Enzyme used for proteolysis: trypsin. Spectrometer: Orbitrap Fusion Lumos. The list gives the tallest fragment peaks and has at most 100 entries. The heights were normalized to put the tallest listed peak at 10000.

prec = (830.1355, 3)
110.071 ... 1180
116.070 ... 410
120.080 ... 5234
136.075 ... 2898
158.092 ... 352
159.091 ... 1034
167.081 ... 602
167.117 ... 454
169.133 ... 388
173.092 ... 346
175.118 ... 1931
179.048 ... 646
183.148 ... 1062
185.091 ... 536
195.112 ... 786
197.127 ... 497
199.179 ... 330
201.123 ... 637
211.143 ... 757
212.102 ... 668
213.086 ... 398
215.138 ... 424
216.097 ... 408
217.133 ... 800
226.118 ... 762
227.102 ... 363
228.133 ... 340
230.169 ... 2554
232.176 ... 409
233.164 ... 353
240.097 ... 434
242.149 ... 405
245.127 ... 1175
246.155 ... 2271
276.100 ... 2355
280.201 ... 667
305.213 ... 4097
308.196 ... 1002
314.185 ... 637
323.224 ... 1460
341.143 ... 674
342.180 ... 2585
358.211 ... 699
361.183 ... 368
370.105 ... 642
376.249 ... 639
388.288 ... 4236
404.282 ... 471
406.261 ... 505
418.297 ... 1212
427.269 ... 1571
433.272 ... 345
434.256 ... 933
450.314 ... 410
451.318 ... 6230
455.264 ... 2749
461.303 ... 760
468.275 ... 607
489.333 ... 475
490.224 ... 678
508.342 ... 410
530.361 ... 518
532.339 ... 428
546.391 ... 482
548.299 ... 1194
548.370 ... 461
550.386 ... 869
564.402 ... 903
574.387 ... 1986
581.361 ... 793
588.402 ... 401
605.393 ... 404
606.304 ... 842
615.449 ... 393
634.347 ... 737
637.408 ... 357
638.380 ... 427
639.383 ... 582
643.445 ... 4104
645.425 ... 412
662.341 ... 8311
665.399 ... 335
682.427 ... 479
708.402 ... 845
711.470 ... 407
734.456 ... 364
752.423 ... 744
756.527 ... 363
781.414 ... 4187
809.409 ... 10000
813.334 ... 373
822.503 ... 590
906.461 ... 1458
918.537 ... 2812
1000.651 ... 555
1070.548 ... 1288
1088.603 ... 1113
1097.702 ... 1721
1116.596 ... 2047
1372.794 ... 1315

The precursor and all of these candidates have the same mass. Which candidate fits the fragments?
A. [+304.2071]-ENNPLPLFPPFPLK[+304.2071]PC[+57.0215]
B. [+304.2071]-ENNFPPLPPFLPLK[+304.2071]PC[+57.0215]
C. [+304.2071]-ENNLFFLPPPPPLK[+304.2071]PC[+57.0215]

Candidate B, [+304.2071]-ENNFPPLPPFLPLK[+304.2071]PC[+57.0215]. Totals of matched b and y ions: 7 for A, 12 for B and 7 for C.

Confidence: 0.99
Identified fragments:
120.080	Imm-F
179.048	y1
276.100	y2
305.213	whole tag
308.196	int PPL
342.180	int FPP
358.211	int PFL
406.261	a1
434.256	b1
455.264	int FPPL
548.299	b2
634.347	a3
638.380	y8++
643.445	int PLK[+304.2071]
662.341	b3
665.399	int PLPPFL
708.402	y3
756.527	int LPLK[+304.2071]
781.414	a4
809.409	b4
906.461	b5
918.537	y5
1000.651	int PFLPLK[+304.2071]
1088.603	a7
1116.596	b7
1372.794	y9